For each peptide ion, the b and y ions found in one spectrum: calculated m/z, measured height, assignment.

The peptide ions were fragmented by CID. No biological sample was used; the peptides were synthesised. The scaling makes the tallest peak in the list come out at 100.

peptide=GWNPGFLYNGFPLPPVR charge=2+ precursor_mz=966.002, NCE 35
* 371.240 <2%> y3
* 468.293 <35%> y4
* 512.225 <1%> b5
* 581.377 <1%> y5
* 659.294 <3%> b6
* 678.430 <36%> y6
* 772.378 <4%> b7
* 787.430 <100%> y14++
* 825.498 <6%> y7
* 844.451 <19%> y15++
* 882.520 <11%> y8
* 935.441 <8%> b8
* 937.491 <2%> y16++
* 996.562 <12%> y9
* 1049.484 <3%> b9
* 1106.505 <4%> b10
* 1159.626 <17%> y10
* 1253.574 <11%> b11
* 1272.710 <11%> y11
* 1419.778 <3%> y12
* 1463.711 <13%> b13
* 1476.800 <2%> y13
* 1573.853 <10%> y14
* 1756.885 <1%> b16

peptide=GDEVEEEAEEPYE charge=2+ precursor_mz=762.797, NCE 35
* 302.098 <3%> b3
* 311.124 <16%> y2
* 401.167 <7%> b4
* 408.177 <56%> y3
* 530.209 <16%> b5
* 537.219 <55%> y4
* 659.252 <32%> b6
* 666.262 <20%> y5
* 737.299 <100%> y6
* 788.294 <80%> b7
* 859.332 <26%> b8
* 866.341 <43%> y7
* 988.374 <92%> b9
* 995.384 <33%> y8
* 1117.417 <85%> b10
* 1124.427 <20%> y9
* 1214.469 <1%> b11
* 1223.495 <2%> y10
* 1377.533 <8%> b12

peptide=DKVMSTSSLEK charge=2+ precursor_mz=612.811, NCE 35
* 244.129 <20%> b2
* 276.155 <2%> y2
* 343.198 <20%> b3
* 375.179 <3%> b7++
* 389.239 <2%> y3
* 474.238 <16%> b4
* 475.237 <3%> b9++
* 476.271 <4%> y4
* 539.758 <3%> b10++
* 555.297 <48%> y10++
* 561.270 <5%> b5
* 563.304 <9%> y5
* 662.318 <3%> b6
* 664.351 <9%> y6
* 749.350 <1%> b7
* 751.383 <37%> y7
* 882.424 <100%> y8
* 949.466 <3%> b9
* 981.492 <65%> y9
* 1078.509 <4%> b10

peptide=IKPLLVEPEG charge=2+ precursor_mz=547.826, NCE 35
* 205.082 <10%> y2
* 242.186 <20%> b2
* 302.135 <37%> y3
* 339.239 <1%> b3
* 431.177 <52%> y4
* 445.789 <1%> b8++
* 452.323 <5%> b4
* 491.284 <2%> y9++
* 510.310 <24%> b9++
* 530.246 <12%> y5
* 565.407 <8%> b5
* 643.330 <9%> y6
* 664.476 <100%> b6
* 793.518 <33%> b7
* 853.467 <75%> y8
* 890.571 <1%> b8

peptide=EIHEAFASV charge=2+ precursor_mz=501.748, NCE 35
* 205.118 <49%> y2
* 243.134 <2%> b2
* 255.121 <2%> b4++
* 276.155 <12%> y3
* 290.640 <2%> b5++
* 364.174 <2%> b6++
* 380.193 <5%> b3
* 399.693 <4%> b7++
* 423.224 <11%> y4
* 437.227 <5%> y8++
* 443.209 <100%> b8++
* 580.273 <10%> b5
* 623.304 <4%> y6
* 727.341 <29%> b6
* 760.362 <5%> y7
* 798.378 <89%> b7
* 885.410 <64%> b8

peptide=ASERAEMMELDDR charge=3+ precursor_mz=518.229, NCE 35
* 159.076 <1%> b2
* 175.119 <15%> y1
* 259.632 <7%> y4++
* 288.119 <2%> b3
* 290.146 <79%> y2
* 322.654 <5%> b6++
* 324.153 <7%> y5++
* 388.174 <22%> b7++
* 389.674 <31%> y6++
* 405.173 <74%> y3
* 444.220 <39%> b4
* 453.694 <63%> b8++
* 455.194 <17%> y7++
* 555.234 <1%> y9++
* 574.757 <51%> b10++
* 632.271 <26%> b11++
* 633.284 <4%> y10++
* 644.300 <28%> b6
* 647.299 <100%> y5
* 689.784 <3%> b12++
* 697.806 <22%> y11++
* 741.322 <10%> y12++
* 775.340 <55%> b7
* 778.340 <26%> y6
* 906.381 <20%> b8
* 909.380 <4%> y7
* 1035.423 <13%> b9

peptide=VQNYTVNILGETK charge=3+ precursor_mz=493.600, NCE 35
* 147.113 <8%> y1
* 217.616 <5%> y4++
* 228.134 <15%> b2
* 248.160 <5%> y2
* 274.158 <8%> y5++
* 330.700 <10%> y6++
* 342.177 <8%> b3
* 377.203 <15%> y3
* 387.721 <44%> y7++
* 434.225 <90%> y4
* 437.256 <40%> y8++
* 487.779 <5%> y9++
* 505.241 <18%> b4
* 547.309 <100%> y5
* 606.288 <33%> b5
* 626.333 <16%> y11++
* 660.393 <22%> y6
* 690.362 <7%> y12++
* 705.357 <30%> b6
* 774.436 <53%> y7
* 819.400 <75%> b7
* 873.504 <3%> y8
* 932.484 <34%> b8